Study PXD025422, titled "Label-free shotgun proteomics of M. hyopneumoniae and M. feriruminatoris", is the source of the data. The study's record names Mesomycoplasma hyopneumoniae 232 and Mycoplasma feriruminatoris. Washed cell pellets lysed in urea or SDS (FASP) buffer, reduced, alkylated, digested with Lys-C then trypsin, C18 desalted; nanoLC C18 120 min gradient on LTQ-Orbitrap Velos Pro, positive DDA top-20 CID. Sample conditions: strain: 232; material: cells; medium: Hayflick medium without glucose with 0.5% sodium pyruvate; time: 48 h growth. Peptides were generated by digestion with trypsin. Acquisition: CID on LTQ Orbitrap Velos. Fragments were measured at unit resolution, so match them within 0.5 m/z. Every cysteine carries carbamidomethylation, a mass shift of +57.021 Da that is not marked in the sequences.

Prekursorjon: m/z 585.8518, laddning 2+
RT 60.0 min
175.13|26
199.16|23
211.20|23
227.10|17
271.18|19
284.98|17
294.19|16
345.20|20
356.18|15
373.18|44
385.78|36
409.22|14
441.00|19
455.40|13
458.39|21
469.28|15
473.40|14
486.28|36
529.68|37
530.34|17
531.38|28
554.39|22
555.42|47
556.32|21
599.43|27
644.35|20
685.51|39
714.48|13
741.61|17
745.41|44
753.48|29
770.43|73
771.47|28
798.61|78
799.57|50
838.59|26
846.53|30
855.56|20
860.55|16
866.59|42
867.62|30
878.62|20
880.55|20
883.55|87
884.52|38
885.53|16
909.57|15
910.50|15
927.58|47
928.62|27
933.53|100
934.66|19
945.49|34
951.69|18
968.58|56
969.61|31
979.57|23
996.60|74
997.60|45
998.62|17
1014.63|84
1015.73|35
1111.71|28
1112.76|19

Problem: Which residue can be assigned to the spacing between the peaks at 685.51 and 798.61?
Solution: For a gap of 113.10, the match is leucine or isoleucine (L/I), with residue mass 113.08.

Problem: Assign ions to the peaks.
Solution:
175.13,y1 +R
458.39,y4 +GLI
685.51,y6 +IN
798.61,y7 +L
927.58,y8 +E
1014.63,y9 +S
373.18,b3 +RSE
486.28,b4 +L
599.43,b5 +I
770.43,b7 +NG
385.78,b7^2
883.55,b8 +L
996.60,b9 +I
271.18,y2-17
554.39,y5-18
909.57,y8-18
227.10,b2-17
356.18,b3-17
469.28,b4-17
753.48,b7-17
979.57,b9-17
345.20,a3
855.56,a8
771.47,b7 iso1
799.57,y7 iso1
884.52,b8 iso1
928.62,y8 iso1
997.60,b9 iso1
1015.73,y9 iso1

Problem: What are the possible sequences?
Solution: RSELINGLIR
Match probability: 99%
Next best: none found

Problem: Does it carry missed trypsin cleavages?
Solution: After R1; 1 in total.

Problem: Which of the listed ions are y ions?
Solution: y1, y4, y6, y7, y8 and y9.